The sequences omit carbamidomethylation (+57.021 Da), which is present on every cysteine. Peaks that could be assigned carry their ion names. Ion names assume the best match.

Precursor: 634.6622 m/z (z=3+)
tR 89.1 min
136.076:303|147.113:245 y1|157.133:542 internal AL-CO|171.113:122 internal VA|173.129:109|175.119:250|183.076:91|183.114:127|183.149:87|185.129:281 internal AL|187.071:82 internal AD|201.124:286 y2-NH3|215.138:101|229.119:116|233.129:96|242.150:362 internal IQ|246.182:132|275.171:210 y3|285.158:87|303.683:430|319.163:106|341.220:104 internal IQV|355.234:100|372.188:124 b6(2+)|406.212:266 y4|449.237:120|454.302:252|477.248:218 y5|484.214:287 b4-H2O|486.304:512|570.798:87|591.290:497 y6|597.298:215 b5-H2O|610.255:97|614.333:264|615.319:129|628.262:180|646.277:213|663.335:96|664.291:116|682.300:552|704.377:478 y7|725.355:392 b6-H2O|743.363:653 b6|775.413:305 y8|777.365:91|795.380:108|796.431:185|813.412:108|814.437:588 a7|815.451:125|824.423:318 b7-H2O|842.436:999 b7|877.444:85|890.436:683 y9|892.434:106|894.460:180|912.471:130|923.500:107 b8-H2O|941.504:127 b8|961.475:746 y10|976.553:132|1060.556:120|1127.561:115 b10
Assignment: ETDRIQVVADALNAMGAK (very strong)
Modified residues: none
Elemental formula: C79H136N24O28S
Monoisotopic mass: 1900.9677 Da
Matched intensity: 60%
Backbone bonds with an ion: 11 of 17
From protein: 3-phosphoshikimate 1-carboxyvinyltransferase (aroA, Q8DUV8)
Position in protein: 340-357
Neutral mass: 1900.965 Da
Residues the ladder does not order: E1-Q6, G16-A17

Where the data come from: Sample organism: Streptococcus mutans serotype C. Cleaved with trypsin. Acquired on Q Exactive HF.